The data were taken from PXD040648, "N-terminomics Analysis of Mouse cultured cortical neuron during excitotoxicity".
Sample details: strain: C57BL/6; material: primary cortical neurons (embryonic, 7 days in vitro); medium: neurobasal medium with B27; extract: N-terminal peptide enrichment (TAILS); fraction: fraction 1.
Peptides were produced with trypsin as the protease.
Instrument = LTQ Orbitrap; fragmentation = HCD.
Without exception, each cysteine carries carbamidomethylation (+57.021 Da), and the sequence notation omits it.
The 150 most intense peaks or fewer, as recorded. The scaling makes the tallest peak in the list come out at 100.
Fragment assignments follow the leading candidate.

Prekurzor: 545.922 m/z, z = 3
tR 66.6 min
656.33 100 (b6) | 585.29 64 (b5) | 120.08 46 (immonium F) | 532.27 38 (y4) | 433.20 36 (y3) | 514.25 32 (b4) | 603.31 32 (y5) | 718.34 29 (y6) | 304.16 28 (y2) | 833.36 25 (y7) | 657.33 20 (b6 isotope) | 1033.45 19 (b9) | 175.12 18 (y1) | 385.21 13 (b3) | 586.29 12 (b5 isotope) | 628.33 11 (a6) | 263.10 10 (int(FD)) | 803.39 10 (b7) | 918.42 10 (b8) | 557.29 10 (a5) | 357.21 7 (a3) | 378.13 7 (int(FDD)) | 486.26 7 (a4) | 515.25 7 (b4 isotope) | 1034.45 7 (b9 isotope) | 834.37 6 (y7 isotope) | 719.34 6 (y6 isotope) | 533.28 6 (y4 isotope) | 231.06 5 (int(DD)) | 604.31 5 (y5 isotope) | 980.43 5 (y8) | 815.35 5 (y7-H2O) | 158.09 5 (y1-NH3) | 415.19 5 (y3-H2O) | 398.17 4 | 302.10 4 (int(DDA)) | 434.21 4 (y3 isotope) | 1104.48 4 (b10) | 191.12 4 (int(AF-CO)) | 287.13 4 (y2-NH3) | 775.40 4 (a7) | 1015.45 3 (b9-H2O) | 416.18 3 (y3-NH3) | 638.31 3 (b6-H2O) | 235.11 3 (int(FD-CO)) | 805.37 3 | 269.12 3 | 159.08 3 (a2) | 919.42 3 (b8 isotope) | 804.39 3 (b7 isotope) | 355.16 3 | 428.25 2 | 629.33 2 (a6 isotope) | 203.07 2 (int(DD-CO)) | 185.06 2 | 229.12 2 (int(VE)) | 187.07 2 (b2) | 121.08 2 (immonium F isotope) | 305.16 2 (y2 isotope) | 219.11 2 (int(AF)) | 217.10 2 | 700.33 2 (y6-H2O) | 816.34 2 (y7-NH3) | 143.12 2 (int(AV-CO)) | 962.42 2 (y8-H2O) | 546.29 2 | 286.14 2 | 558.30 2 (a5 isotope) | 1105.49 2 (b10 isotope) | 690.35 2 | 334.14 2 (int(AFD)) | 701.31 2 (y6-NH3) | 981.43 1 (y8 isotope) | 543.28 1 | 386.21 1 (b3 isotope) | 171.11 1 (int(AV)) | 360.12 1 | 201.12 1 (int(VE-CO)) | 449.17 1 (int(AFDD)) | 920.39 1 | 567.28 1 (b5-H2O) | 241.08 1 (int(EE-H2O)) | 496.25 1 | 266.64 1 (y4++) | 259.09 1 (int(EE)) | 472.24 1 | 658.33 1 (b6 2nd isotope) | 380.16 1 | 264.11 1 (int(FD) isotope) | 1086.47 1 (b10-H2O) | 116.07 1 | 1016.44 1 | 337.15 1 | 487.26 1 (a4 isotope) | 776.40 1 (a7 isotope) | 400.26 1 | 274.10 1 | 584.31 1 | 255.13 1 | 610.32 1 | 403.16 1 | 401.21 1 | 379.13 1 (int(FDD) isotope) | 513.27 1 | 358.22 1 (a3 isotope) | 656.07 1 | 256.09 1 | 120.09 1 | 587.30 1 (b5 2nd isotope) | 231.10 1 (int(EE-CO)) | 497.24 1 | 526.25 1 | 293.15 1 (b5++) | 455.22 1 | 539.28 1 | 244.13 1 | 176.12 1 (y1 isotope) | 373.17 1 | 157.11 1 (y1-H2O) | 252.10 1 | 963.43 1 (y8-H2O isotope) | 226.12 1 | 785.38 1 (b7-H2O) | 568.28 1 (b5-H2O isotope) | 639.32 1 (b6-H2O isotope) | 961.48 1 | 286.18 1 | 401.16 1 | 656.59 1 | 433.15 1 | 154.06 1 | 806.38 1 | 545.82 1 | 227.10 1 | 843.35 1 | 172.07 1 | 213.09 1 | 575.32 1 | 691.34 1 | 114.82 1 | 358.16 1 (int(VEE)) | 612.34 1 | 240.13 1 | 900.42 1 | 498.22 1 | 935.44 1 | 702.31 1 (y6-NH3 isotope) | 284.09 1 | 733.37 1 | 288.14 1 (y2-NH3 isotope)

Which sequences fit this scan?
{"ADK[+70.0419]EAAFDDAVEER": "85%"}

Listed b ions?
b2, b3, b4, b5, b6, b7, b8, b9 and b10.

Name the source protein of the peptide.
Histone-binding protein RBBP4 (Rbbp4, Q60972), residues 2 to 15.

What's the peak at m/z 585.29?
The peak at m/z 585.29 is b5: the first 5 residues (ADKEA), charge 1+.